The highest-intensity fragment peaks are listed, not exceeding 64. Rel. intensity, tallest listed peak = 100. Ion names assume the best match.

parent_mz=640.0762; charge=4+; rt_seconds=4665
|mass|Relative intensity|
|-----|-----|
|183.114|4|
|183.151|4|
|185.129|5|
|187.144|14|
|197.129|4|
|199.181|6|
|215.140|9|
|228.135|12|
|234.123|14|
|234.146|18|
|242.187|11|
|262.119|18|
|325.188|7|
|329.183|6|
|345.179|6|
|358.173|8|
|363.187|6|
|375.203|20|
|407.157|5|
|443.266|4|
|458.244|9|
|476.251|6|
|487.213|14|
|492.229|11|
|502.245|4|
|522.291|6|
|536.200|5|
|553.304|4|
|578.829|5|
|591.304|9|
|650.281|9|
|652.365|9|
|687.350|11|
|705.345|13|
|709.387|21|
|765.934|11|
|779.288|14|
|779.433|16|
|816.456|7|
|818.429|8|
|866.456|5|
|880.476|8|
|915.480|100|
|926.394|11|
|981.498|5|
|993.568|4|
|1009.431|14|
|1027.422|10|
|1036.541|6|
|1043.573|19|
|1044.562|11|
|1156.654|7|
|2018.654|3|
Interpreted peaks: 234.146 = y2+ | 363.187 = y3+ | 492.229 = y4+ | 591.304 = y5+ | 705.345 = y6+ | 818.429 = y7+ | 915.480 = y8+ | 458.244 = y8++ | 1043.573 = y9+ | 522.291 = y9++ | 1156.654 = y10+ | 578.829 = y10++ | 652.365 = y11++ | 709.387 = y12++ | 765.934 = y13++ | 816.456 = y14++ | 358.173 = b3+ | 487.213 = b4+ | 650.281 = b5+ | 926.394 = b7+ | 1027.422 = b8+ | 345.179 = y3-H2O+ | 1009.431 = b8-H2O+ | 187.144 = TL-CO internal | 197.129 = TL-H2O internal | 215.140 = TL internal | 228.135 = LN internal | 234.123 = NF-CO internal | 242.187 = LK internal | 262.119 = NF internal | 325.188 = PIN internal | 329.183 = TLN internal | 375.203 = LNF internal | 407.157 = NEY internal | 476.251 = FTLN internal | 536.200 = NEYE internal
Possible peptides:
1) DKNEYEFTLNFLKPINVEESK [99%]
PTMs: none
Molecular formula: C116H177N27O38
Precursor mass error: +0.4 ppm
Share of listed intensity explained: 81%
Cleavages seen: 16 of 20
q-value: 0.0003
Taxon: Plasmodium falciparum
Observed mass: 2556.276 Da

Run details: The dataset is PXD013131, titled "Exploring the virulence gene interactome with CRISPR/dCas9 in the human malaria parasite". Biological source: Plasmodium falciparum 3D7. Conditions of this sample: strain: 3D7. Digest: trypsin. The peptide ions were fragmented by HCD; the mass spectrometer was Q Exactive HF-X.